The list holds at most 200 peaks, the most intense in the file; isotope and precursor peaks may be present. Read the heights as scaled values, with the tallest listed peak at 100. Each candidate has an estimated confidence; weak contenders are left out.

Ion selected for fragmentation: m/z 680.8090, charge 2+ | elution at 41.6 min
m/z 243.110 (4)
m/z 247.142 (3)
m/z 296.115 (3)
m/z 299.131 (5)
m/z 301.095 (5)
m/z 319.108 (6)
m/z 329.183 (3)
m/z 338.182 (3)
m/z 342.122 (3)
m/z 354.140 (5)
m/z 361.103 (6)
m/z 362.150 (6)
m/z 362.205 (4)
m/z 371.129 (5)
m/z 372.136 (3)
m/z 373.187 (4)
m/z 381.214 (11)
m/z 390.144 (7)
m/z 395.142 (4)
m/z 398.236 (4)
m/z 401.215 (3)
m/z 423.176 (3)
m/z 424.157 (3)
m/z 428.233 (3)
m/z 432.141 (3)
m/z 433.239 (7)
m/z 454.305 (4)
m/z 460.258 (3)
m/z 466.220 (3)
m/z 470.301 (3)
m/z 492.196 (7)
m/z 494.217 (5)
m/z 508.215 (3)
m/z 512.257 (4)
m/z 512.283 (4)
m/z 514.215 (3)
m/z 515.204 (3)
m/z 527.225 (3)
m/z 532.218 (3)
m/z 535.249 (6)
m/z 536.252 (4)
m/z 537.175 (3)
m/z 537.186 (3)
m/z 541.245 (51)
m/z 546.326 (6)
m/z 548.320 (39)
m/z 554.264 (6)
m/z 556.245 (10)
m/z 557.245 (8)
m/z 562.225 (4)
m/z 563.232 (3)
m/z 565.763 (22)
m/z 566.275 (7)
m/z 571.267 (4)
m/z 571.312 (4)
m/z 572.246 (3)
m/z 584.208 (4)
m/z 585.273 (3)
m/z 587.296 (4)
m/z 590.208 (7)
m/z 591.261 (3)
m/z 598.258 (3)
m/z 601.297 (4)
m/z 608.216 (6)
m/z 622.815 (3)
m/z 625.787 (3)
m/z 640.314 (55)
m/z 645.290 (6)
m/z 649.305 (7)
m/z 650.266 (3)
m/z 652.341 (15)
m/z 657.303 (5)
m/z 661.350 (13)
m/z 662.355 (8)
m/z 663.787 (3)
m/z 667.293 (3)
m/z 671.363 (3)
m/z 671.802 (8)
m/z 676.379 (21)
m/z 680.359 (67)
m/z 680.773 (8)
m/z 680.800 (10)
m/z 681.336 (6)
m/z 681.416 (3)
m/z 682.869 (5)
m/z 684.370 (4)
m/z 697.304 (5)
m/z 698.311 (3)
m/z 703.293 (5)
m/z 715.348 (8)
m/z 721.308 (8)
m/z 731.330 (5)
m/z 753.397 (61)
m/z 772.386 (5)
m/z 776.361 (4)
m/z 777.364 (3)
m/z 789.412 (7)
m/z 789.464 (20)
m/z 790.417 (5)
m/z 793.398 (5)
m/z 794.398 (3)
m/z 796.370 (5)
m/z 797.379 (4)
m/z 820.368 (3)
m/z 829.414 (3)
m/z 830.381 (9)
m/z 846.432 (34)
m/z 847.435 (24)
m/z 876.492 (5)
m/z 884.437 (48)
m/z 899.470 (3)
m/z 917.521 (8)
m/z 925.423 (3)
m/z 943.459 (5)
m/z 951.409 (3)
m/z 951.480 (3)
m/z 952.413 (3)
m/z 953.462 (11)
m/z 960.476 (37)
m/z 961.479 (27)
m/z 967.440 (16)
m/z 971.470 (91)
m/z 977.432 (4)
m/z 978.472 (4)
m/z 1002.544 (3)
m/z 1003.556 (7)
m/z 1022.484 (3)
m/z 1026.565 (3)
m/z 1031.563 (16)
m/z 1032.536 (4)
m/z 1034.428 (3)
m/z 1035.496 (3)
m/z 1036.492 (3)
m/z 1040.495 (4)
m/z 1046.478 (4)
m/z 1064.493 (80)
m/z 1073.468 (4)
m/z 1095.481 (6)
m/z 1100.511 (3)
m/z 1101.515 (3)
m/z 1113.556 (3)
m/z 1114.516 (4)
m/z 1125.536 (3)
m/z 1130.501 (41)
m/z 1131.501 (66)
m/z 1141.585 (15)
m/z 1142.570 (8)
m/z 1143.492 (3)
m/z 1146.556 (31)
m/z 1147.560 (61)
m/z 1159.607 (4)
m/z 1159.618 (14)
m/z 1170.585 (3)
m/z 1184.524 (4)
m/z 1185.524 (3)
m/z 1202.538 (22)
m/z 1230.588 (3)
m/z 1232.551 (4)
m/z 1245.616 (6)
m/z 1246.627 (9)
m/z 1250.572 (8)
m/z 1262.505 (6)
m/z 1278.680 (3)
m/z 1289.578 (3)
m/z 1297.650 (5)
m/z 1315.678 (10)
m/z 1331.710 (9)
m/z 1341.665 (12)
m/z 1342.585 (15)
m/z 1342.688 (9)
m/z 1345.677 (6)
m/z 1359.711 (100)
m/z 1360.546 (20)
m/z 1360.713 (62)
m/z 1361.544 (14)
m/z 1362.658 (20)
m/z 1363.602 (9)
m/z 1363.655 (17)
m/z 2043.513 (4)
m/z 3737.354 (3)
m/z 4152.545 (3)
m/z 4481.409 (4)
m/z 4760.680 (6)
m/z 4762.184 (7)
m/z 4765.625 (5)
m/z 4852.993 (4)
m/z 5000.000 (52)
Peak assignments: 381.21 = y3 +YAK; 541.25 = y4 +C[Carbamidomethyl]; 640.31 = y5 +V; 753.40 = y6 +L; 884.44 = y7 +M; 971.47 = y8 +S; 1131.50 = y9 +C[Carbamidomethyl]; 1202.54 = y10 +A; 1289.58 = y11 +S; 645.29 = y11^2; 390.14 = b4; 608.22 = b6 +SM; 721.31 = b7 +L; 820.37 = b8 +V; 953.46 = y8-18; 1184.52 = y10-18; 590.21 = b6-18; 703.29 = b7-18; 362.15 = a4; 671.80 = p-18^2; 301.10 = int. SAC[Carbamidomethyl]-18; 319.11 = int. SAC[Carbamidomethyl]; 395.14 = int. C[Carbamidomethyl]YA; 492.20 = int. C[Carbamidomethyl]SML; 536.25 = int. LVC[Carbamidomethyl]Y; 1185.52 = y10-18+i
Top hit: ASAC[Carbamidomethyl]SMLVC[Carbamidomethyl]YAK (prob. 99%)
Elemental formula: C56H93N15O18S3
Precursor mass error: +3.6 ppm
Explained intensity: 25%
Bond coverage: 9 of 11
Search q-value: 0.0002
Measured neutral mass: 1359.603 Da
Probably mixed in: IVWNGQDLATNK, 2+, precursor 679.86. Ions: 362.21 = y3; 433.24 = y4; 546.33 = y5; 661.35 = y6; 789.41 = y7; 846.43 = y8; 960.48 = y9; 1146.56 = y10; 1245.62 = y11

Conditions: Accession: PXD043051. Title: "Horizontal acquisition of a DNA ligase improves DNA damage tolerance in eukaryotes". Source species: Adineta vaga. Experimental condition: material: whole animal soluble protein extract. Protease used: trypsin. The experiment used timsTOF Pro as its mass spectrometer.